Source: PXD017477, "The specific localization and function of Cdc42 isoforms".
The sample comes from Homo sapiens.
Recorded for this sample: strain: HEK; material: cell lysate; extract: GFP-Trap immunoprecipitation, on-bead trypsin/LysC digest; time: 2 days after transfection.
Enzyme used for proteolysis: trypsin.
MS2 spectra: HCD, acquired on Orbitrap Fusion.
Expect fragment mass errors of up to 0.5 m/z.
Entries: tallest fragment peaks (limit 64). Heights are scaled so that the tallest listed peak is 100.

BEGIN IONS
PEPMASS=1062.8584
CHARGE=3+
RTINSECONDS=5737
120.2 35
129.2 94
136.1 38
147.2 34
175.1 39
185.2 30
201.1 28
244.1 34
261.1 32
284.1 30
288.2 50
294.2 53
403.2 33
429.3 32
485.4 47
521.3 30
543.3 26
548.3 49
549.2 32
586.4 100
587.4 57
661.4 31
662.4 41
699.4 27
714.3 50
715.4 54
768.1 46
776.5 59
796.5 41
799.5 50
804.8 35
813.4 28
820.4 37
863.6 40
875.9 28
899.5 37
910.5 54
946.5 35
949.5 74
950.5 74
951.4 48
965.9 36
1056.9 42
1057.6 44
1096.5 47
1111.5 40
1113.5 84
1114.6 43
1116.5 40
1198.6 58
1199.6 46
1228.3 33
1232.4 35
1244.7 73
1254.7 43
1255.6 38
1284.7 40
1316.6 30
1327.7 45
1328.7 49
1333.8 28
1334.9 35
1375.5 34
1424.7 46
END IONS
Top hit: RLQQELMTLMMSGDKGISAFPESDNLFK [0.99]
Modifications: none; Formula: C138H224N36O44S3; Mass error: -0.8 ppm; Bonds covered: 12 of 27; From protein: Ubiquitin-conjugating enzyme E2 C (UBE2C, O00762)
Annotation: 120.2 is F immonium | 129.2 is a1 | 147.2 is y1 | 294.2 is y2 | 521.3 is y4 | 899.5 is b7 | 910.5 is b16^2 | 949.5 is y8 | 1056.9 is prec-18^3 | 1096.5 is y9 | 1113.5 is b9 | 1114.6 is b9 isotope | 1232.4 is b22^2 | 1244.7 is b10 | 1254.7 is y11 | 1255.6 is y11 isotope | 1333.8 is b24^2 | 1424.7 is y13